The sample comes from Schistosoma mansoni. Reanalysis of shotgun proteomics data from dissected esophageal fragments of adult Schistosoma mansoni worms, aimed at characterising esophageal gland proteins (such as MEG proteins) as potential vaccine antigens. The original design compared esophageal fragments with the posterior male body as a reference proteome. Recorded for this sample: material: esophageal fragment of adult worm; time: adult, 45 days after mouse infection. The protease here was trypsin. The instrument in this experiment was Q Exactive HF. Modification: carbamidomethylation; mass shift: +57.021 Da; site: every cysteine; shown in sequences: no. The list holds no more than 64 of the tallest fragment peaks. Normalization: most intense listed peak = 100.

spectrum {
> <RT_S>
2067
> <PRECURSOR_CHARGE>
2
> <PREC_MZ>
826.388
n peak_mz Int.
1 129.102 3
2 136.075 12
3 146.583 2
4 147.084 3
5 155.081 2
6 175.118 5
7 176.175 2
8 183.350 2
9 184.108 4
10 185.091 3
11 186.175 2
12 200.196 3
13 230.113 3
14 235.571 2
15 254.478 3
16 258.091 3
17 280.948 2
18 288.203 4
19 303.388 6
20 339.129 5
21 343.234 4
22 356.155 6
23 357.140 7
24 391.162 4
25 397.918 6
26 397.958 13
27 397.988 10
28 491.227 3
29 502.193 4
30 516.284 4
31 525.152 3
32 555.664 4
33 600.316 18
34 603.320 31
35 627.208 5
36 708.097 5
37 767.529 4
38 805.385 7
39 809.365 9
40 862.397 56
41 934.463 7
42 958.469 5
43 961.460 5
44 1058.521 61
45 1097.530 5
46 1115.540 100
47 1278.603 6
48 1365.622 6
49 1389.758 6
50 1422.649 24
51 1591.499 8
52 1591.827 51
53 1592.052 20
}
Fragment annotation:
* 175.118 = y1 +R
* 288.203 = y2 +L
* 516.284 = y5 +GGN
* 603.320 = y6 +S
* 805.385 = y8 +SD
* 862.397 = y9 +G
* 961.460 = y10 +V
* 1058.521 = y11 +P
* 1115.540 = y12 +G
* 1278.603 = y13 +Y
* 1365.622 = y14 +S
* 1422.649 = y15 +G
* 230.113 = b2 +QT
* 1097.530 = y12-H2O
* 356.155 = b4-H2O
* 357.140 = b4-NH3
* 155.081 = internal GP
* 136.075 = immonium Y
Proposed peptide: QTGSYGPVGSDSGGNLR, 0.99
Theoretical neutral mass: 1650.7598 Da
Share of listed intensity explained: 59%
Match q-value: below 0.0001
From protein: Putative rab-2,4,14 (G4VQ12)
Organism: Schistosoma mansoni
Observed mass: 1650.761 Da
Residues the ladder does not order: Q1-T2, S10-D11, G13-N15